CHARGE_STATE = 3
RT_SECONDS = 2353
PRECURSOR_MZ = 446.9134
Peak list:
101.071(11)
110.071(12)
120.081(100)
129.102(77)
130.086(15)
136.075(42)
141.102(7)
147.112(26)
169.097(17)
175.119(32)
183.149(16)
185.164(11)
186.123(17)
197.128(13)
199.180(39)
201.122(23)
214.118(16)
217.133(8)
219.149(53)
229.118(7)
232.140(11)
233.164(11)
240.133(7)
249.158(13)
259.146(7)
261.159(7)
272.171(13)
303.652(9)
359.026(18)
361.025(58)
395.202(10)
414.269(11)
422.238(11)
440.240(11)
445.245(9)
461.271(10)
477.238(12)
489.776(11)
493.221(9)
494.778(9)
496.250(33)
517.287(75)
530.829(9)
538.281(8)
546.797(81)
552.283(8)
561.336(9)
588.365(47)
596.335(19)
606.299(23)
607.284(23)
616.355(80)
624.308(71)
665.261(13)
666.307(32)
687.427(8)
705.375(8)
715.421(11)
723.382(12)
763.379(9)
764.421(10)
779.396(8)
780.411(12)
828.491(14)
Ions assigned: 175.12 -> y1; 232.14 -> y2; 395.20 -> y3; 496.25 -> y4; 624.31 -> y5; 723.38 -> y6; 517.29 -> b4; 259.15 -> b4^2+; 616.36 -> b5; 715.42 -> b6; 606.30 -> y5-18; 607.28 -> y5-17; 303.65 -> y5-18^2+; 687.43 -> a6; 101.07 -> immonium Q; 120.08 -> immonium F; 136.08 -> immonium Y
Peptide: RFVNVVQTYGR
Probability: 99%
Modifications: none | Monoisotopic mass: 1337.7204 Da | Precursor error: -1.5 ppm | Bonds covered: 7 of 10 | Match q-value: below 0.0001 | Source protein: 40S ribosomal protein S30 (100115833, A0A7M7HCB4) | Location: 109-119 | Protein's organism: Nasonia vitripennis | Measured neutral mass: 1337.718 Da | Residues the ladder does not order: R1-N4

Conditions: The sample was prepared from Nasonia vitripennis. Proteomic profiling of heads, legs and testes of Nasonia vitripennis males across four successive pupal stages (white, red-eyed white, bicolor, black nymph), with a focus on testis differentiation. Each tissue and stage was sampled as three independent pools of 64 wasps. The protease here was trypsin. What were the spectra measured on? Q Exactive HF.